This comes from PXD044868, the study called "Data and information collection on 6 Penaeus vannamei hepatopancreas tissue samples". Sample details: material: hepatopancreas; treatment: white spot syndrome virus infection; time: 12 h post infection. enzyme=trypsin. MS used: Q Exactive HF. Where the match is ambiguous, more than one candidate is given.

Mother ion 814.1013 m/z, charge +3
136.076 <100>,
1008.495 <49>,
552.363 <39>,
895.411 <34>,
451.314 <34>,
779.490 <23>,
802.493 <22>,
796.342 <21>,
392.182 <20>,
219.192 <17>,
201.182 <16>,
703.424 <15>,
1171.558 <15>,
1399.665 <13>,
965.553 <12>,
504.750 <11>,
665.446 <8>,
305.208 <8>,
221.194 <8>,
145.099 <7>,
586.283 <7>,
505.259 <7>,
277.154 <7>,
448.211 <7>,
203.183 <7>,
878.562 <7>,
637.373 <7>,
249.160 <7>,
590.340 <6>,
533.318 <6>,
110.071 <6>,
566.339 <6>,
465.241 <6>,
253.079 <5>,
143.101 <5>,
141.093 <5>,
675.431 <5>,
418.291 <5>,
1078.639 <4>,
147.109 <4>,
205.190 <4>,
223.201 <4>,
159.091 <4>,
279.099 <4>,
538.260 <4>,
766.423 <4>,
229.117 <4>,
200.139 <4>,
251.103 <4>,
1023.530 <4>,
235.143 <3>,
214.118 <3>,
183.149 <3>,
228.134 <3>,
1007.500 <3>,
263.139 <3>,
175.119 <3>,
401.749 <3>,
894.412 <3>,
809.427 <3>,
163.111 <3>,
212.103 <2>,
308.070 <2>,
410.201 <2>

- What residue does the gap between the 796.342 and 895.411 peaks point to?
  The residue mass of valine (V) is 99.068, which matches the gap of 99.069.

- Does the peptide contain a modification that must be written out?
  Yes, this peptide carries an iTRAQ 8-plex tag on the N-terminus, carbamidomethylation on C1 and an iTRAQ 8-plex tag on K15.

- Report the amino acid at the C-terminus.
  K, that is, lysine.

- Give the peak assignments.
  * 136.076 = immonium Y
* 1008.495 = b6
* 552.363 = y2
* 895.411 = b5
* 451.314 = y1
* 779.490 = y4
* 796.342 = b4
* 392.182 = int(YLD)
* 1171.558 = b7
* 1399.665 = b9
* 665.446 = y3
* 277.154 = int(LY)
* 878.562 = y5
* 249.160 = int(LY-CO)
* 465.241 = b1
* 279.099 = int(DY)
* 229.117 = int(LD)
* 200.139 = int(NI-CO)
* 251.103 = int(DY-CO)
* 235.143 = int(YV-CO)
* 214.118 = int(VN)
* 228.134 = int(NI)
* 263.139 = int(YV)

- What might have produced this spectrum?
  [iTRAQ8plex]-C[Carbamidomethyl]SEDVLYLDYVNITK[iTRAQ8plex]
Probability correct: 0.99

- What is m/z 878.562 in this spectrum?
  The ion y5 accounts for m/z 878.562: the last 5 residues (VNITK), charge 1+.